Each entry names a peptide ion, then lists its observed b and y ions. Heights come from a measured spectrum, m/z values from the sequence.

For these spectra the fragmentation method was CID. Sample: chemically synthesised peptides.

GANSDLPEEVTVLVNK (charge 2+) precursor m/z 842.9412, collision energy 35
m/z 1127.631 (100) y10,
m/z 558.252 (20) b6,
m/z 473.308 (18) y4,
m/z 1240.715 (16) y11,
m/z 1212.574 (13) b12,
m/z 673.424 (11) y6,
m/z 1424.727 (9) b14,
m/z 1012.458 (6) b10,
m/z 1325.658 (6) b13,
m/z 1355.742 (4) y12,
m/z 360.224 (4) y3,
m/z 572.377 (4) y5,
m/z 772.493 (4) y7,
m/z 445.168 (4) b5,
m/z 778.912 (3) y14^2,
m/z 261.156 (3) y2,
m/z 1113.506 (3) b11,
m/z 1442.774 (2) y13,
m/z 901.535 (2) y8,
m/z 1030.578 (2) y9,
m/z 784.347 (1) b8,
m/z 1538.770 (1) b15,
m/z 913.390 (1) b9,
m/z 330.141 (1) b4,
m/z 620.861 (1) y11^2,
m/z 564.319 (1) y10^2,
m/z 814.430 (1) y15^2,
m/z 721.891 (1) y13^2,
m/z 655.305 (1) b7,
m/z 243.109 (1) b3,
m/z 1556.817 (1) y14,
m/z 678.374 (1) y12^2,
m/z 451.271 (1) y8^2

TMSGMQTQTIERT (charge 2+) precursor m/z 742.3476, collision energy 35
m/z 626.304 (100) y11^2,
m/z 682.818 (94) b12^2,
m/z 848.447 (80) y7,
m/z 619.341 (69) y5,
m/z 976.506 (57) y8,
m/z 1251.600 (51) y11,
m/z 405.209 (44) y3,
m/z 518.293 (36) y4,
m/z 1164.568 (28) y10,
m/z 276.167 (23) y2,
m/z 865.354 (18) b8,
m/z 636.248 (17) b6,
m/z 1079.486 (16) b10,
m/z 1208.529 (15) b11,
m/z 747.400 (12) y6,
m/z 1107.546 (11) y9,
m/z 966.402 (10) b9,
m/z 508.189 (9) b5,
m/z 691.824 (8) y12^2,
m/z 320.127 (5) b3,
m/z 233.095 (5) b2,
m/z 554.277 (4) y9^2,
m/z 582.788 (3) y10^2,
m/z 377.149 (2) b4,
m/z 374.203 (1) y6^2,
m/z 1364.630 (1) b12

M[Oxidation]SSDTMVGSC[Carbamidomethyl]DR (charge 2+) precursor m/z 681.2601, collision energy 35
m/z 594.230 (100) y5,
m/z 693.298 (46) y6,
m/z 768.290 (32) b7,
m/z 824.339 (19) y7,
m/z 537.209 (17) y4,
m/z 925.387 (13) y8,
m/z 669.222 (12) b6,
m/z 825.312 (12) b8,
m/z 1127.446 (11) y10,
m/z 538.181 (10) b5,
m/z 450.177 (9) y3,
m/z 437.134 (9) b4,
m/z 1040.414 (8) y9,
m/z 235.075 (6) b2,
m/z 912.344 (5) b9,
m/z 1187.401 (5) b11,
m/z 1214.478 (3) y11,
m/z 564.226 (3) y10^2,
m/z 290.146 (2) y2,
m/z 322.107 (1) b3,
m/z 1072.374 (1) b10,
m/z 463.197 (1) y8^2,
m/z 347.153 (1) y6^2

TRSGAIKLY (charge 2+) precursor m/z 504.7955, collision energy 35
m/z 414.259 (100) b8^2,
m/z 714.426 (60) b7,
m/z 586.331 (34) b6,
m/z 295.165 (21) y2,
m/z 423.260 (14) y3,
m/z 473.247 (5) b5,
m/z 182.081 (5) y1,
m/z 357.716 (3) b7^2,
m/z 751.435 (2) y7,
m/z 827.510 (2) b8,
m/z 258.156 (1) b2,
m/z 536.344 (1) y4,
m/z 454.272 (1) y8^2,
m/z 402.210 (1) b4,
m/z 345.188 (1) b3,
m/z 664.403 (1) y6,
m/z 293.669 (1) b6^2,
m/z 607.381 (1) y5,
m/z 376.221 (1) y7^2,
m/z 304.194 (1) y5^2,
m/z 907.536 (1) y8,
m/z 237.127 (1) b5^2

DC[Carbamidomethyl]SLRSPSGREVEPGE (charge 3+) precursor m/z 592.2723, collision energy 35
m/z 737.341 (100) b13^2,
m/z 302.135 (19) y3,
m/z 814.378 (17) b15^2,
m/z 750.376 (12) y14^2,
m/z 672.820 (11) b12^2,
m/z 815.389 (3) y7,
m/z 706.860 (2) y13^2,
m/z 431.177 (2) y4,
m/z 528.751 (2) y10^2,
m/z 276.065 (1) b2,
m/z 650.318 (1) y12^2,
m/z 205.082 (1) y2,
m/z 785.868 (1) b14^2,
m/z 530.246 (1) y5,
m/z 719.314 (1) b6,
m/z 558.764 (1) b10^2,
m/z 452.203 (1) b8^2,
m/z 623.286 (1) b11^2,
m/z 659.288 (1) y6,
m/z 632.282 (1) b5,
m/z 872.411 (1) y8,
m/z 360.161 (1) b6^2,
m/z 480.225 (1) y9^2,
m/z 480.714 (1) b9^2,
m/z 816.367 (1) b7,
m/z 830.391 (1) y15^2,
m/z 476.181 (1) b4,
m/z 363.097 (1) b3,
m/z 959.443 (1) y9,
m/z 408.198 (1) y7^2,
m/z 408.687 (1) b7^2,
m/z 960.420 (1) b9,
m/z 1056.496 (1) y10,
m/z 903.399 (1) b8,
m/z 1143.528 (1) y11,
m/z 1116.521 (1) b10,
m/z 1344.632 (1) b12,
m/z 1245.564 (1) b11

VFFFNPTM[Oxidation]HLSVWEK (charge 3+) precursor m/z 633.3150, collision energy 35
m/z 826.401 (100) y13^2,
m/z 752.866 (20) y12^2,
m/z 679.332 (12) y11^2,
m/z 247.144 (8) b2,
m/z 899.935 (7) y14^2,
m/z 622.311 (5) y10^2,
m/z 394.213 (3) b3,
m/z 655.324 (1) b5,
m/z 541.281 (1) b4,
m/z 569.263 (1) b9^2,
m/z 573.784 (1) y9^2,
m/z 648.335 (1) y5,
m/z 523.260 (1) y8^2,
m/z 876.416 (1) b14^2,
m/z 561.303 (1) y4,
m/z 462.235 (1) y3,
m/z 449.743 (1) y7^2,
m/z 761.419 (1) y6,
m/z 1045.514 (1) y8,
m/z 898.478 (1) y7,
m/z 811.895 (1) b13^2,
m/z 625.805 (1) b10^2,
m/z 276.155 (1) y2,
m/z 718.855 (1) b12^2,
m/z 1000.460 (1) b8,
m/z 281.155 (1) y4^2,
m/z 1137.519 (1) b9,
m/z 1243.614 (1) y10

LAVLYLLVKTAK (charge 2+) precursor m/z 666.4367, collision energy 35
m/z 935.592 (100) y8,
m/z 772.529 (79) y7,
m/z 574.376 (55) y10^2,
m/z 659.445 (46) y6,
m/z 546.361 (40) y5,
m/z 1048.677 (40) y9,
m/z 447.293 (34) y4,
m/z 284.197 (27) b3,
m/z 319.198 (26) y3,
m/z 609.895 (26) y11^2,
m/z 524.842 (25) y9^2,
m/z 786.512 (20) b7,
m/z 560.344 (19) b5,
m/z 885.581 (19) b8,
m/z 673.428 (15) b6,
m/z 1147.745 (11) y10,
m/z 397.281 (9) b4,
m/z 468.300 (7) y8^2,
m/z 1114.723 (5) b10,
m/z 1185.760 (5) b11,
m/z 218.150 (3) y2,
m/z 557.865 (2) b10^2,
m/z 1013.676 (2) b9,
m/z 386.768 (1) y7^2,
m/z 1218.782 (1) y11,
m/z 507.342 (1) b9^2,
m/z 593.384 (1) b11^2,
m/z 330.226 (1) y6^2

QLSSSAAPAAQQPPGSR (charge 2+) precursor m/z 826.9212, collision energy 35
m/z 1008.522 (100) y10,
m/z 513.278 (62) y5,
m/z 1140.564 (27) b12,
m/z 1079.559 (20) y11,
m/z 645.320 (17) b7,
m/z 641.337 (14) y6,
m/z 769.395 (8) y7,
m/z 840.432 (8) y8,
m/z 1150.596 (7) y12,
m/z 1012.506 (5) b11,
m/z 1237.617 (4) b13,
m/z 1237.628 (4) y13,
m/z 574.283 (4) b6,
m/z 416.214 (4) b4,
m/z 416.225 (4) y4,
m/z 504.765 (4) y10^2,
m/z 540.283 (4) y11^2,
m/z 1411.692 (3) y15,
m/z 706.350 (3) y15^2,
m/z 884.447 (3) b10,
m/z 813.410 (3) b9,
m/z 1324.660 (2) y14,
m/z 911.469 (2) y9,
m/z 762.892 (2) y16^2,
m/z 503.246 (1) b5,
m/z 329.182 (1) b3,
m/z 1478.723 (1) b16,
m/z 619.318 (1) y13^2,
m/z 742.373 (1) b8,
m/z 242.150 (1) b2,
m/z 262.151 (1) y2,
m/z 319.172 (1) y3,
m/z 456.238 (1) y9^2,
m/z 1391.691 (1) b15,
m/z 1334.670 (1) b14,
m/z 1524.776 (1) y16

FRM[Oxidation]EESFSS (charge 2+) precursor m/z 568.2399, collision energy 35
m/z 515.719 (100) b8^2,
m/z 943.398 (57) b7,
m/z 709.297 (17) b5,
m/z 796.329 (17) b6,
m/z 472.203 (13) b7^2,
m/z 193.082 (13) y2,
m/z 304.177 (5) b2,
m/z 427.182 (4) y4,
m/z 580.255 (3) b4,
m/z 1030.430 (3) b8,
m/z 340.150 (3) y3,
m/z 398.668 (3) b6^2,
m/z 451.212 (2) b3,
m/z 556.225 (2) y5,
m/z 832.303 (1) y7,
m/z 685.268 (1) y6,
m/z 355.152 (1) b5^2,
m/z 494.706 (1) y8^2,
m/z 988.404 (1) y8

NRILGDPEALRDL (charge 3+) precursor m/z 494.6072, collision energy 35
m/z 407.227 (100) y7^2,
m/z 669.368 (55) b6,
m/z 483.754 (42) b9^2,
m/z 587.351 (34) y5,
m/z 448.235 (32) b8^2,
m/z 516.314 (29) y4,
m/z 675.860 (26) b12^2,
m/z 540.296 (18) b10^2,
m/z 403.230 (15) y3,
m/z 618.346 (12) b11^2,
m/z 335.188 (6) b6^2,
m/z 384.235 (6) b3,
m/z 294.179 (6) y5^2,
m/z 383.714 (6) b7^2,
m/z 716.394 (5) y6,
m/z 813.446 (5) y7,
m/z 895.463 (3) b8,
m/z 247.129 (3) y2,
m/z 464.740 (3) y8^2,
m/z 554.341 (3) b5,
m/z 271.151 (2) b2,
m/z 606.335 (2) y11^2,
m/z 966.500 (2) b9,
m/z 985.495 (1) y9,
m/z 549.793 (1) y10^2,
m/z 766.421 (1) b7,
m/z 249.163 (1) b4^2,
m/z 258.661 (1) y4^2,
m/z 497.319 (1) b4,
m/z 684.386 (1) y12^2,
m/z 358.701 (1) y6^2,
m/z 202.119 (1) y3^2

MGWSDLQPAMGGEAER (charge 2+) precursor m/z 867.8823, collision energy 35
m/z 917.415 (100) y9,
m/z 818.350 (37) b7,
m/z 1045.473 (21) y10,
m/z 618.284 (14) y6,
m/z 1117.480 (10) b10,
m/z 690.292 (8) b6,
m/z 749.325 (7) y7,
m/z 1158.557 (7) y11,
m/z 1360.566 (5) b13,
m/z 1360.616 (5) y13,
m/z 375.149 (4) b3,
m/z 375.199 (4) y3,
m/z 1273.584 (3) y12,
m/z 577.208 (3) b5,
m/z 986.440 (3) b9,
m/z 561.263 (3) y5,
m/z 773.851 (3) y14^2,
m/z 802.362 (3) y15^2,
m/z 820.362 (3) y8,
m/z 1560.646 (2) b15,
m/z 462.181 (2) b4,
m/z 1174.502 (1) b11,
m/z 680.812 (1) y13^2,
m/z 459.211 (1) y9^2,
m/z 915.403 (1) b8,
m/z 1231.523 (1) b12,
m/z 1431.603 (1) b14,
m/z 504.241 (1) y4,
m/z 523.240 (1) y10^2,
m/z 304.162 (1) y2,
m/z 1603.717 (1) y15,
m/z 1546.695 (1) y14

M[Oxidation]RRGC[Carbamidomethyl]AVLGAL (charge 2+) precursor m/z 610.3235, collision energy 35
m/z 544.776 (100) b10^2,
m/z 536.806 (59) y10^2,
m/z 472.313 (21) y5,
m/z 543.350 (19) y6,
m/z 480.747 (19) b8^2,
m/z 424.205 (18) b7^2,
m/z 373.245 (16) y4,
m/z 916.503 (10) y9,
m/z 460.245 (9) b3,
m/z 260.160 (8) y3,
m/z 203.139 (7) y2,
m/z 374.671 (6) b6^2,
m/z 517.266 (5) b4,
m/z 1017.508 (4) b9,
m/z 960.487 (4) b8,
m/z 760.402 (4) y8,
m/z 748.334 (2) b6,
m/z 339.152 (2) b5^2,
m/z 847.403 (2) b7,
m/z 304.144 (1) b2,
m/z 677.297 (1) b5,
m/z 1088.545 (1) b10